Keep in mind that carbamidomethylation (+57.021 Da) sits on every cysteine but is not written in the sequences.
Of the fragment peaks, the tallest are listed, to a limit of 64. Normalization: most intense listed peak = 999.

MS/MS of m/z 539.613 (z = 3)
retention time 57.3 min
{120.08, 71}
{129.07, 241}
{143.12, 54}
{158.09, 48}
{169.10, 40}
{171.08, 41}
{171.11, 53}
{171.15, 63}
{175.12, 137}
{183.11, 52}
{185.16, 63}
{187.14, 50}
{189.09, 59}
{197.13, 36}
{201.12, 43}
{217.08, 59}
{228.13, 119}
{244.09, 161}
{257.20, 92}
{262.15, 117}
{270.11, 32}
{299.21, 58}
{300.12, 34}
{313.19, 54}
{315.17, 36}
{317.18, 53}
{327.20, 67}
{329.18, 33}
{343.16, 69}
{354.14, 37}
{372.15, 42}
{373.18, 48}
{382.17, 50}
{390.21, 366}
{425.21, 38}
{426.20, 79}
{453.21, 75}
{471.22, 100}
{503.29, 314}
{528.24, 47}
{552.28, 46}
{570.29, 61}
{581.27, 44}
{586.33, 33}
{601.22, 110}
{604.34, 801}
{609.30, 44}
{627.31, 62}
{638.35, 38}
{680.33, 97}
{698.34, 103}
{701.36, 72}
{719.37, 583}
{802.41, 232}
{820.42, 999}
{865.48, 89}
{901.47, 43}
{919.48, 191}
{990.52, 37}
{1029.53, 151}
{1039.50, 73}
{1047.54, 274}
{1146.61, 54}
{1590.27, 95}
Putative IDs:
1. GAGDAVVGAVTDTLQSR (secure, 99%)
Modified residues: none
Chemical formula: C66H113N21O26
Calculated mass: 1615.8166 Da
Matched intensity: 82%
Backbone bonds with an ion: 13 of 16
Precursor neutral mass: 1615.817 Da
Assignments: 129.07 is b2, 143.12 is internal AV-CO, 158.09 is a3, 171.11 is internal AV, 175.12 is y1, 183.11 is internal VT-H2O, 189.09 is internal TD-CO, 201.12 is internal VT, 217.08 is internal TD, 228.13 is internal VGA, 244.09 is internal AGD, 262.15 is y2, 327.20 is internal AVVG, 329.18 is internal LQS, 343.16 is internal GDAV, 354.14 is b5-H2O, 372.15 is b5, 373.18 is y3-NH3, 390.21 is y3, 453.21 is b6-H2O, 471.22 is b6, 503.29 is y4, 552.28 is b7-H2O, 570.29 is b7, 586.33 is y5-H2O, 604.34 is y5, 609.30 is b8-H2O, 627.31 is b8, 680.33 is b9-H2O, 698.34 is b9, 701.36 is y6-H2O, 719.37 is y6, 802.41 is y7-H2O, 820.42 is y7, 901.47 is y8-H2O, 919.48 is y8, 990.52 is y9, 1029.53 is y10-H2O, 1047.54 is y10, 1146.61 is y11

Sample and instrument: Organism of origin: Schistosoma mansoni. Experimental condition: material: esophageal fragment; time: adult, 45 days after mouse infection. The proteins underwent trypsin digestion.